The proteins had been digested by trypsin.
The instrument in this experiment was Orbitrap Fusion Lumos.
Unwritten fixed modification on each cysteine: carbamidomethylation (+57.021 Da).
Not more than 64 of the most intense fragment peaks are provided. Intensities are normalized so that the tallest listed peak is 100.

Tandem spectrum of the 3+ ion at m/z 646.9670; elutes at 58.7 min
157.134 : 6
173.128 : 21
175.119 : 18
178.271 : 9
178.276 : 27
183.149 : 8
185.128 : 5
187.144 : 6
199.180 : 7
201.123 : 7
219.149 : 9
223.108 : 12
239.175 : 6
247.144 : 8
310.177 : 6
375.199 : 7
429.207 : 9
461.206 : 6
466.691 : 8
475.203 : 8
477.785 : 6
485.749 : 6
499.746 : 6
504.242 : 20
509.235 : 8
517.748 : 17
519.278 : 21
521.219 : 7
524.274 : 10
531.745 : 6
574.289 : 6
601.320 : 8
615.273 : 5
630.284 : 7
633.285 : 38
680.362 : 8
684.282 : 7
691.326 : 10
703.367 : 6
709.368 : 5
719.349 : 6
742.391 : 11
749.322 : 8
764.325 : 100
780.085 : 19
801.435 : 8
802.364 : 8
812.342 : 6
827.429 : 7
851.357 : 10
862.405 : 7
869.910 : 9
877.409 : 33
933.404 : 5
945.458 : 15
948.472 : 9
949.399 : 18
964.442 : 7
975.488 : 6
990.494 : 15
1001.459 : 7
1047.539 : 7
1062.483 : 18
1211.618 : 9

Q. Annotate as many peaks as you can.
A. 175.119 y1; 375.199 y3; 466.691 b8-NH3^2; 475.203 b8^2; 504.242 y4; 531.745 b9^2; 615.273 y5-H2O; 633.285 y5; 764.325 y6; 802.364 b7; 877.409 y7; 949.399 b8; 990.494 y8; 1062.483 b9

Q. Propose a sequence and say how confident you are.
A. FQHQGFGM(+15.99)LLMEEAER
Conf.: high, 99%

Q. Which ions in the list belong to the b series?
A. b7, b8 and b9.